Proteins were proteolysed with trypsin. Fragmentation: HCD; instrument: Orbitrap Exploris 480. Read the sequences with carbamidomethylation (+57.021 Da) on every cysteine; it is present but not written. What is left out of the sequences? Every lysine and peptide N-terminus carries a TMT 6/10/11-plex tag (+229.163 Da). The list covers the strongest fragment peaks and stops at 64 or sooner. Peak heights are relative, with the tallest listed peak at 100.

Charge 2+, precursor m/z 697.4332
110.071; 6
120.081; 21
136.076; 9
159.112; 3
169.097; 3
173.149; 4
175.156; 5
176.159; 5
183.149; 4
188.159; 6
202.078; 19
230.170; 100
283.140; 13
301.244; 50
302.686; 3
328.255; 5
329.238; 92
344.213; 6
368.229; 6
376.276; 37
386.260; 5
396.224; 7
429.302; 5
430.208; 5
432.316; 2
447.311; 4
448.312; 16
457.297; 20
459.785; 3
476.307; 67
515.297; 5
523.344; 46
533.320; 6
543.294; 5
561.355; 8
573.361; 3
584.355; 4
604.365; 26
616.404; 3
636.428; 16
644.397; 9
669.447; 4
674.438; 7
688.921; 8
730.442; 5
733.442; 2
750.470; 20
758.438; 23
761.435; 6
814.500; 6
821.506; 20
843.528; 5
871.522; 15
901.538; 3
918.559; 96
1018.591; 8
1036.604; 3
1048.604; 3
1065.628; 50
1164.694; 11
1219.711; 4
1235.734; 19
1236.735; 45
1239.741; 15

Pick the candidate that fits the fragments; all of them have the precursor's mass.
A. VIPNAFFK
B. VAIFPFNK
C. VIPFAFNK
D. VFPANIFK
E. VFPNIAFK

D.

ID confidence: 99%
Interpreted peaks:
376.276 y1
523.344 y2
636.428 y3
750.470 y4
821.506 y5
918.559 y6
459.785 y6++
1065.628 y7
533.320 y7++
329.238 b1
476.307 b2
573.361 b3
644.397 b4
758.438 b5
871.522 b6
1018.591 b7
733.442 y4-NH3
901.538 y6-NH3
1048.604 y7-NH3
301.244 a1
448.312 a2
616.404 a4
730.442 a5
843.528 a6
688.921 precursor-NH3++
169.097 int(PA)
283.140 int(PAN)
396.224 int(PANI)
430.208 int(FPAN)
543.294 int(PANIF)
120.081 imm. F
230.170 cleaved tag